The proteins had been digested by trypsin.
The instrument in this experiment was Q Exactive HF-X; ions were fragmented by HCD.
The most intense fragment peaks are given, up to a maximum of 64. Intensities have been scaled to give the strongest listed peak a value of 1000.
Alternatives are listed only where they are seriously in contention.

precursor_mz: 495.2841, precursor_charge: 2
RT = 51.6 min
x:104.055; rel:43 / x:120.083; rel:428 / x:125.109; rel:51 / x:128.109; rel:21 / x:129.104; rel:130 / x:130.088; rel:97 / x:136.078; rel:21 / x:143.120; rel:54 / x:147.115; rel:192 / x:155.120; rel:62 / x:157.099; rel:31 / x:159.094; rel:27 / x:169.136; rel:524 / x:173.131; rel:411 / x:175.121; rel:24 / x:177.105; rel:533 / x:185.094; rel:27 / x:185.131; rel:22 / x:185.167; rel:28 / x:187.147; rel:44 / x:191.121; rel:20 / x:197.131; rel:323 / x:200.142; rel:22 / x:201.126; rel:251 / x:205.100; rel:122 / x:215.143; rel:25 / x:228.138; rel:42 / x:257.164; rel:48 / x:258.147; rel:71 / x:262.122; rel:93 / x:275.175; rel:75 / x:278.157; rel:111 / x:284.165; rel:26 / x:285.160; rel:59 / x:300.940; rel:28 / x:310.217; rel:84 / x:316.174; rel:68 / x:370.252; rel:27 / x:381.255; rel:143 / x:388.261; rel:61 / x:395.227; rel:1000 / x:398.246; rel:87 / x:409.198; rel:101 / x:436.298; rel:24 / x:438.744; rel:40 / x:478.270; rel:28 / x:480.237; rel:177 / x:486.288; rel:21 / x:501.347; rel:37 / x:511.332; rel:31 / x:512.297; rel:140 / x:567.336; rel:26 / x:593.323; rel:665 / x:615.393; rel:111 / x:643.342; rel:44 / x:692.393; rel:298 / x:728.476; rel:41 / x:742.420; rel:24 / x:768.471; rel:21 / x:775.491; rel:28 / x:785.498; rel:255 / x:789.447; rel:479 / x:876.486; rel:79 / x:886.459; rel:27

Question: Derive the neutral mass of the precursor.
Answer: Taking the proton mass 1.00728 off the m/z and then multiplying by 2 gives 988.554 Da.

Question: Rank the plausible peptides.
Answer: LSPVLAMMK (90%)

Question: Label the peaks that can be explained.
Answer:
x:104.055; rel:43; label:imm M / x:120.083; rel:428; label:n/a / x:125.109; rel:51; label:n/a / x:128.109; rel:21; label:n/a / x:129.104; rel:130; label:y1-H2O / x:130.088; rel:97; label:y1-NH3 / x:136.078; rel:21; label:n/a / x:143.120; rel:54; label:n/a / x:147.115; rel:192; label:y1 / x:155.120; rel:62; label:n/a / x:157.099; rel:31; label:internal-SP-CO / x:159.094; rel:27; label:n/a / x:169.136; rel:524; label:internal-PV-CO / x:173.131; rel:411; label:a2 / x:175.121; rel:24; label:n/a / x:177.105; rel:533; label:n/a / x:185.094; rel:27; label:internal-SP / x:185.131; rel:22; label:internal-LA / x:185.167; rel:28; label:n/a / x:187.147; rel:44; label:n/a / x:191.121; rel:20; label:n/a / x:197.131; rel:323; label:internal-PV / x:200.142; rel:22; label:n/a / x:201.126; rel:251; label:b2 / x:205.100; rel:122; label:n/a / x:215.143; rel:25; label:n/a / x:228.138; rel:42; label:n/a / x:257.164; rel:48; label:n/a / x:258.147; rel:71; label:n/a / x:262.122; rel:93; label:n/a / x:275.175; rel:75; label:n/a / x:278.157; rel:111; label:y2 / x:284.165; rel:26; label:internal-SPV / x:285.160; rel:59; label:n/a / x:300.940; rel:28; label:n/a / x:310.217; rel:84; label:internal-PVL / x:316.174; rel:68; label:internal-LAM / x:370.252; rel:27; label:n/a / x:381.255; rel:143; label:internal-PVLA / x:388.261; rel:61; label:n/a / x:395.227; rel:1000; label:y7²⁺ / x:398.246; rel:87; label:n/a / x:409.198; rel:101; label:y3 / x:436.298; rel:24; label:n/a / x:438.744; rel:40; label:y8²⁺ / x:478.270; rel:28; label:n/a / x:480.237; rel:177; label:y4 / x:486.288; rel:21; label:n/a / x:501.347; rel:37; label:n/a / x:511.332; rel:31; label:n/a / x:512.297; rel:140; label:internal-PVLAM / x:567.336; rel:26; label:n/a / x:593.323; rel:665; label:y5 / x:615.393; rel:111; label:n/a / x:643.342; rel:44; label:internal-PVLAMM / x:692.393; rel:298; label:y6 / x:728.476; rel:41; label:n/a / x:742.420; rel:24; label:n/a / x:768.471; rel:21; label:n/a / x:775.491; rel:28; label:n/a / x:785.498; rel:255; label:n/a / x:789.447; rel:479; label:y7 / x:876.486; rel:79; label:y8 / x:886.459; rel:27; label:n/a
Probably co-isolated: GFGLNLIQK, 2+, precursor 495.30. Ions: b2 205.100, b3 262.122, y2 275.175, y3 388.261, y4 501.347, y5 615.393, y6 728.476, y7 785.498